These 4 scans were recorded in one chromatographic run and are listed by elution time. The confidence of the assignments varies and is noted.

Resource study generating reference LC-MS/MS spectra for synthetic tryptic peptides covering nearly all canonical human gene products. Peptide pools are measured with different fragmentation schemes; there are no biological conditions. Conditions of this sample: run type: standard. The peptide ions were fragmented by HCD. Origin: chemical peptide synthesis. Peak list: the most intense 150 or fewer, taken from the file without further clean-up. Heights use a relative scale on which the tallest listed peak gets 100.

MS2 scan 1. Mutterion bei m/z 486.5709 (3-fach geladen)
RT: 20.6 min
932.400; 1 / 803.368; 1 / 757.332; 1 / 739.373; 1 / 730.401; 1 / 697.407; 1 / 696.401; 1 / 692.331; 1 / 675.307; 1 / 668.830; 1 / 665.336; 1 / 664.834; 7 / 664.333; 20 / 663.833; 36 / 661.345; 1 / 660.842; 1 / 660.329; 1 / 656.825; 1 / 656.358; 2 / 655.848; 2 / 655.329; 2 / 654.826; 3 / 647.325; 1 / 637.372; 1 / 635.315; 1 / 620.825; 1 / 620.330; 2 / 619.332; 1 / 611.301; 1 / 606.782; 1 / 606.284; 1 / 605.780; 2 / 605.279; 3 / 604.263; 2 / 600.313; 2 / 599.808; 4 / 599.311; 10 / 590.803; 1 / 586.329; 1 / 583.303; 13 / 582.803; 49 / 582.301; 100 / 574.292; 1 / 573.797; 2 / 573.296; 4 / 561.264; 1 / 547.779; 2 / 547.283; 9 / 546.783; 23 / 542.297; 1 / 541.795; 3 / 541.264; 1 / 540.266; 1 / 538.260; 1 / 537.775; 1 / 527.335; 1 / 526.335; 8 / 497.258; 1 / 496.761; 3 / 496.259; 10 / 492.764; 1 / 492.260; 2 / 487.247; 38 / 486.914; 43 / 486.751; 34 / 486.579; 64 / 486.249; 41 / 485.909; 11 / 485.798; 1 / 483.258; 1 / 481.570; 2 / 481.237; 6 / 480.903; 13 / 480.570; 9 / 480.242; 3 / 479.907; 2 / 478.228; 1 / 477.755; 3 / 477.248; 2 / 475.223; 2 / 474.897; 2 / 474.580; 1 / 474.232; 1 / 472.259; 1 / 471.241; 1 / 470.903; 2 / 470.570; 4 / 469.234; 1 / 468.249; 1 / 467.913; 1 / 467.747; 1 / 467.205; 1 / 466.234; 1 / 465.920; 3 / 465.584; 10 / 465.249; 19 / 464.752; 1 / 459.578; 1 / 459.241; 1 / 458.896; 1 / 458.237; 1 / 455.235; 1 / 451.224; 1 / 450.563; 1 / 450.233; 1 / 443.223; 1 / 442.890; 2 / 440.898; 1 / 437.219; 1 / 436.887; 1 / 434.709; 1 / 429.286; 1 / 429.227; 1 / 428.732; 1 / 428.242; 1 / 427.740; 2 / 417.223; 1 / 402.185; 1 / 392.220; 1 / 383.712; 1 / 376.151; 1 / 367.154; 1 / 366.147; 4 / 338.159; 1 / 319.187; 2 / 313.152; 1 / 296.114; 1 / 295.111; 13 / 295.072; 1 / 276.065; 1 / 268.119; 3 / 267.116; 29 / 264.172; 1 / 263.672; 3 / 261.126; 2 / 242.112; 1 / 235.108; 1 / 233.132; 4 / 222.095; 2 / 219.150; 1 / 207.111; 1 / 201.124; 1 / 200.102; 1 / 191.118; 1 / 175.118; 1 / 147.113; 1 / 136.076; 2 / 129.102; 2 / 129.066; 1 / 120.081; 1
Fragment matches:
136.076 → Imm-Y
175.118 → y1
207.111 → int YA-CO
235.108 → int YA
267.116 → a2
268.119 → a2 isotope
295.111 → b2
296.114 → b2 isotope
366.147 → b3
367.154 → b3 isotope
417.223 → y7++
442.890 → y12+++
443.223 → y12+++ isotope
467.747 → y8++
480.570 → precursor-H2O+++
480.903 → precursor-H2O+++ isotope
481.237 → precursor-H2O+++ 2nd isotope
481.570 → precursor-H2O+++ 3rd isotope
496.259 → y9++
496.761 → y9++ isotope
497.258 → y9++ 2nd isotope
537.775 → y10-H2O++
546.783 → y10++
547.283 → y10++ isotope
573.296 → y11-H2O++
573.797 → y11-H2O++ isotope
582.301 → y11++
582.803 → y11++ isotope
583.303 → y11++ 2nd isotope
654.826 → y12-H2O++
655.329 → y12-H2O++ isotope
660.329 → y5-NH3
663.833 → y12++
664.333 → y12++ isotope
664.834 → y12++ 2nd isotope
665.336 → y12++ 3rd isotope
Sequence: MYATGTGVVRSC[Carbamidomethyl]R (0.90)

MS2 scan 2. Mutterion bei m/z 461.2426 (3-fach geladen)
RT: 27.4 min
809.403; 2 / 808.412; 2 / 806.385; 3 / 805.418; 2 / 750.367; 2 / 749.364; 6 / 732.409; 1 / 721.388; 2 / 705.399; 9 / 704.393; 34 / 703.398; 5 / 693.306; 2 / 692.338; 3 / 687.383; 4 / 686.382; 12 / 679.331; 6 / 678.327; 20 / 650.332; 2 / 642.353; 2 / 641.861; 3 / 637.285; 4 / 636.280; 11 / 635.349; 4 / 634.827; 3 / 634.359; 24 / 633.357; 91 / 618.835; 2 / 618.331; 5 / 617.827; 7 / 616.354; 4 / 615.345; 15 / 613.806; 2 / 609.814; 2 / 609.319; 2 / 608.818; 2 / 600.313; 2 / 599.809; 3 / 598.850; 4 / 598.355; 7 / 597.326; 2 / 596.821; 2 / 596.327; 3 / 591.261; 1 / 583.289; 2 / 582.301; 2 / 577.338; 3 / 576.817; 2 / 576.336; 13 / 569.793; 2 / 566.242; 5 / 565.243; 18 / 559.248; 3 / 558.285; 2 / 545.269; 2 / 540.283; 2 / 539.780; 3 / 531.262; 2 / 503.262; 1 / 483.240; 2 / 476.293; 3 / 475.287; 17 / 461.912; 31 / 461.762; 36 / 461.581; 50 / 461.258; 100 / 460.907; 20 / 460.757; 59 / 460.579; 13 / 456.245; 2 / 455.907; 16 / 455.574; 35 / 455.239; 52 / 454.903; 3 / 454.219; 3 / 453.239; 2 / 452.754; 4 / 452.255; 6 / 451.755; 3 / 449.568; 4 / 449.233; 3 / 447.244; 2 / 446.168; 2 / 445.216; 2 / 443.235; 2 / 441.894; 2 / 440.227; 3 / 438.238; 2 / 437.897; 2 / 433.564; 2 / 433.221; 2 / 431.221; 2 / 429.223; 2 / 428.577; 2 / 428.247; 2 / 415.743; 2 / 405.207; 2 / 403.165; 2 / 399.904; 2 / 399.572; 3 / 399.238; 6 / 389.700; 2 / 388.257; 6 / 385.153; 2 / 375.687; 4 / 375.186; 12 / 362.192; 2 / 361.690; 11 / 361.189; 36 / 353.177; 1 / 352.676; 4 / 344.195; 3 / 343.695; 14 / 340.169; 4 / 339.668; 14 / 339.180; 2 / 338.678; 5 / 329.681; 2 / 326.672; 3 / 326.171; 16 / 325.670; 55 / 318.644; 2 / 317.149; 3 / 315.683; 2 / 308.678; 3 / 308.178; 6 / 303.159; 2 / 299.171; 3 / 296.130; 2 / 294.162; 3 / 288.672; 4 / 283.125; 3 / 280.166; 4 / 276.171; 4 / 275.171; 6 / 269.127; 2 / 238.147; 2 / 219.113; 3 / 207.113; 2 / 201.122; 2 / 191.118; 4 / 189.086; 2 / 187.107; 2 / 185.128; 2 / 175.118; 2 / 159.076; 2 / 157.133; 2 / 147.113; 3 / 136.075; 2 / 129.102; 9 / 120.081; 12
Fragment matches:
120.081 → Imm-F
129.102 → y1-H2O
147.113 → y1
157.133 → int LA-CO
159.076 → int GT
185.128 → int LA
189.086 → int TS
201.122 → y2-NH3
238.147 → y5++
275.171 → y3
276.171 → b2
283.125 → b4++
288.672 → y6++
308.178 → y7-H2O++
308.678 → y7-H2O++ isotope
339.668 → b5++
340.169 → b5++ isotope
343.695 → y8-H2O++
344.195 → y8-H2O++ isotope
375.186 → b6++
375.687 → b6++ isotope
385.153 → int EC[Carbamidomethyl]L-H2O
388.257 → y4
403.165 → int EC[Carbamidomethyl]L
445.216 → b8-H2O++
454.219 → b8++
455.239 → precursor-H2O+++
455.574 → precursor-H2O+++ isotope
455.907 → precursor-H2O+++ 2nd isotope
456.245 → precursor-H2O+++ 3rd isotope
475.287 → y5
476.293 → y5 isotope
531.262 → int KEC[Carbamidomethyl]L
545.269 → b10-H2O++
565.243 → b4
566.242 → b4 isotope
576.336 → y6
577.338 → y6 isotope
608.818 → y12-H2O++
609.319 → y12-H2O++ isotope
615.345 → y7-H2O
616.354 → y7-H2O isotope
617.827 → y12++
618.331 → y12++ isotope
618.835 → y12++ 2nd isotope
633.357 → y7
634.359 → y7 isotope
650.332 → a5
678.327 → b5
679.331 → b5 isotope
686.382 → y8-H2O
687.383 → y8-H2O isotope
704.393 → y8
705.399 → y8 isotope
749.364 → b6
750.367 → b6 isotope
806.385 → b7
Sequence: FKEC[Carbamidomethyl]LAGTSLGAK (0.99)

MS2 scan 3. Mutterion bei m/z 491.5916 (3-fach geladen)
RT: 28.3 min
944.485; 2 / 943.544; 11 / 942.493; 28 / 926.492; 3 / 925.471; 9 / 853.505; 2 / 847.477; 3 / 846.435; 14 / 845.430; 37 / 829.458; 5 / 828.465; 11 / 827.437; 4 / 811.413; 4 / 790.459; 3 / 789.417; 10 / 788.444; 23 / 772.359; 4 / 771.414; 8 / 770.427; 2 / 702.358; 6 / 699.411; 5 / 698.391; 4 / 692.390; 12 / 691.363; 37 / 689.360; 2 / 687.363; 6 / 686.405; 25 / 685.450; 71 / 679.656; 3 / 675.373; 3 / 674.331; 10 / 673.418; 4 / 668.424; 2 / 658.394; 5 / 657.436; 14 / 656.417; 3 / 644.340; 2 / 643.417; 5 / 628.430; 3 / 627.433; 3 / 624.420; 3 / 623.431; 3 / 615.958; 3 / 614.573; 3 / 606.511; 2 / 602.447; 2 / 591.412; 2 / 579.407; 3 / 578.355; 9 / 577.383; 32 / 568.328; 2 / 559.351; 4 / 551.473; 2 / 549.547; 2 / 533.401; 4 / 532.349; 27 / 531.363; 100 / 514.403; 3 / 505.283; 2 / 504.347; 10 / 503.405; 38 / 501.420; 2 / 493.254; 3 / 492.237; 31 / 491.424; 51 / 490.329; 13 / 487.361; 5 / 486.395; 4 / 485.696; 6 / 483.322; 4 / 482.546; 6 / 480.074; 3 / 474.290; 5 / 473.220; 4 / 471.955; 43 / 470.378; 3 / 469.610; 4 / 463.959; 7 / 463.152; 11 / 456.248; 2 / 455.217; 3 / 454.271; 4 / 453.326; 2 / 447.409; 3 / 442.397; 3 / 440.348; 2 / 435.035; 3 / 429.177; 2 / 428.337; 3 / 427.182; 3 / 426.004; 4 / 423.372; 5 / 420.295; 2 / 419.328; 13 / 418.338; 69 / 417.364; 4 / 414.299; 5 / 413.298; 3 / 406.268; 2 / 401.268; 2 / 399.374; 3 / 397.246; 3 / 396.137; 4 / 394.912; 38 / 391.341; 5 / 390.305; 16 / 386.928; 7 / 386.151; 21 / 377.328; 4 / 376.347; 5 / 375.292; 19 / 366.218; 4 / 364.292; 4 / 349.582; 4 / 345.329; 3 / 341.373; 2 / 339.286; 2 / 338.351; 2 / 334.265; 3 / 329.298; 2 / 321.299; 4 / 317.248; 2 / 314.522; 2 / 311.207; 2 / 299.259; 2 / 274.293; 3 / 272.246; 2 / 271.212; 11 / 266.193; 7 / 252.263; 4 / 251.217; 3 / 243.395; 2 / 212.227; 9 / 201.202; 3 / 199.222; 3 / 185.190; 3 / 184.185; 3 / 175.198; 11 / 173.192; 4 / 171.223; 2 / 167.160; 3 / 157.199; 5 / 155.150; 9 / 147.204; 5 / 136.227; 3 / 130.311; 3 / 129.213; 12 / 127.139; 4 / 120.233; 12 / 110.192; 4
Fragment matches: no ion series assigned
Sequence: RNFLPGPNSDTVR (0.60); alternatively none of these (0.40)

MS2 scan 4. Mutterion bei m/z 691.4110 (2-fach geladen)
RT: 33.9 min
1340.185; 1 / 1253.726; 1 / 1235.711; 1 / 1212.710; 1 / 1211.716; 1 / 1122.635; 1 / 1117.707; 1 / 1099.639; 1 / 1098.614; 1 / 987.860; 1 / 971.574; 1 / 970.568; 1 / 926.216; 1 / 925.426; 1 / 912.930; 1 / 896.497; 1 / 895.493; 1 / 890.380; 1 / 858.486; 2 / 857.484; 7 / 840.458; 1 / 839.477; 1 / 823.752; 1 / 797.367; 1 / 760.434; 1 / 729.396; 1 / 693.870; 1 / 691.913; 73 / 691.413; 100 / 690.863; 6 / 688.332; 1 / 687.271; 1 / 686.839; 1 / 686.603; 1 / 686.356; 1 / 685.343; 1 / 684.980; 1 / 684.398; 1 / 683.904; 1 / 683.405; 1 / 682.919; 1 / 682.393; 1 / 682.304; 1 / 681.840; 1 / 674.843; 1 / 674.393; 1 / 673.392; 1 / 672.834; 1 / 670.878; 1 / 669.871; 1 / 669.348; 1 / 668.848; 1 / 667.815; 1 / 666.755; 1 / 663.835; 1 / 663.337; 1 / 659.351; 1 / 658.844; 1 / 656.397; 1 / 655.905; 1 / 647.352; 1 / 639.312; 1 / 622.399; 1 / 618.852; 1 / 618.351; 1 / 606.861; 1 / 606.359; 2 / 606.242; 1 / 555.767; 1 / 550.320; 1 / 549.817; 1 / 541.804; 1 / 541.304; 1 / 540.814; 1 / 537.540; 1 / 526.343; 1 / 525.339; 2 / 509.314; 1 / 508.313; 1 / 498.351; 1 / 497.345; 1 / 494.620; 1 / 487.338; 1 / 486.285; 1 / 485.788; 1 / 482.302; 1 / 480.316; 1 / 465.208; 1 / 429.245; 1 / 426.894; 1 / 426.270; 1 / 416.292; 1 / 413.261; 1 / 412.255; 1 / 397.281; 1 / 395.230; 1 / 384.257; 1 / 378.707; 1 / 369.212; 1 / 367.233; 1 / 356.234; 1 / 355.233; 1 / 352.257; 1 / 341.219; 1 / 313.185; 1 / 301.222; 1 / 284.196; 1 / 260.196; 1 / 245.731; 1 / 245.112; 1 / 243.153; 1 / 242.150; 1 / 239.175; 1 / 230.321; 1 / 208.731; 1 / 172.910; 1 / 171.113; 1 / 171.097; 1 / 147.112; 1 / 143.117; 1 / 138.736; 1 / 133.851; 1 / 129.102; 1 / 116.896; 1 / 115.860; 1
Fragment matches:
129.102 → y1-H2O
143.117 → a2
147.112 → y1
171.113 → b2
242.150 → int LQ
243.153 → int LQ isotope
260.196 → y2
284.196 → b3
341.219 → int VLQ
355.233 → int LQL
356.234 → int LQL isotope
395.230 → b4-NH3
412.255 → b4
413.261 → b4 isotope
416.292 → y3
429.245 → y8++
485.788 → y9++
486.285 → y9++ isotope
487.338 → y4
497.345 → a5
498.351 → a5 isotope
508.313 → b5-NH3
509.314 → b5-NH3 isotope
525.339 → b5
526.343 → b5 isotope
540.814 → y10-H2O++
541.304 → y10-NH3++
541.804 → y10-NH3++ isotope
549.817 → y10++
550.320 → y10++ isotope
606.359 → y11++
606.861 → y11++ isotope
618.351 → b12++
618.852 → b12++ isotope
622.399 → b6
655.905 → y12++
673.392 → y6
674.393 → y6 isotope
682.393 → precursor-H2O++
691.413 → precursor++
691.913 → precursor++ isotope
760.434 → y7
839.477 → y8-H2O
840.458 → y8-NH3
857.484 → y8
858.486 → y8 isotope
895.493 → b9
896.497 → b9 isotope
970.568 → y9
971.574 → y9 isotope
1098.614 → y10
1122.635 → b11
1211.716 → y11
1212.710 → y11 isotope
1235.711 → b12
Sequence: AVLQLPSGEARLK (0.99)